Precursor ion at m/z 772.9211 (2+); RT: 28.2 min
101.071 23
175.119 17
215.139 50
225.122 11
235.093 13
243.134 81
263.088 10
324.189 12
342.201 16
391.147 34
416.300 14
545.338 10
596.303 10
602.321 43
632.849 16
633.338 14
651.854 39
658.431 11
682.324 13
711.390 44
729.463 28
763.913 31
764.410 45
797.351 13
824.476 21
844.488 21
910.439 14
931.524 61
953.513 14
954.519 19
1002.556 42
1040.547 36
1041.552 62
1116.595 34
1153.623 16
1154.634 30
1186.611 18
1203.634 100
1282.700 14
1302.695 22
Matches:
  ELVSNASDALEKLR	99%
Modifications: none
Precursor mass error: +4.6 ppm
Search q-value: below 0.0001
Organism: Akkermansia muciniphila
Neutral mass: 1543.828 Da
Stretches of unproven order: E1-L2, K12-L13
Interpreted peaks: 175.119 is y(1) | 416.300 is y(3) | 545.338 is y(4) | 658.431 is y(5) | 729.463 is y(6) | 844.488 is y(7) | 931.524 is y(8) | 1002.556 is y(9) | 1116.595 is y(10) | 1203.634 is y(11) | 602.321 is y(11) 2+ | 1302.695 is y(12) | 651.854 is y(12) 2+ | 243.134 is b(2) | 342.201 is b(3) | 1186.611 is y(11)-NH3 | 225.122 is b(2)-H2O | 324.189 is b(3)-H2O | 596.303 is b(6)-H2O | 215.139 is a(2) | 763.913 is precursor-H2O 2+ | 764.410 is precursor-NH3 2+
Probably mixed in: MMQLSEIGGHLTAR (2+), giving 263.088 is b(2) | 391.147 is b(3) | 711.390 is y(7) | 824.476 is y(8) | 953.513 is y(9) | 1040.547 is y(10)

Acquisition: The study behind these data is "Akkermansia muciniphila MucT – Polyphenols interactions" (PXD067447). organism=Akkermansia muciniphila ATCC BAA-835. Conditions of this sample: strain: MucT (ATCC BAA-835); material: cells; medium: basal medium; treatment: vehicle control; time: 12 h. Digestion enzyme: trypsin. Instrument used: Orbitrap Exploris 480. Fragmentation used: HCD.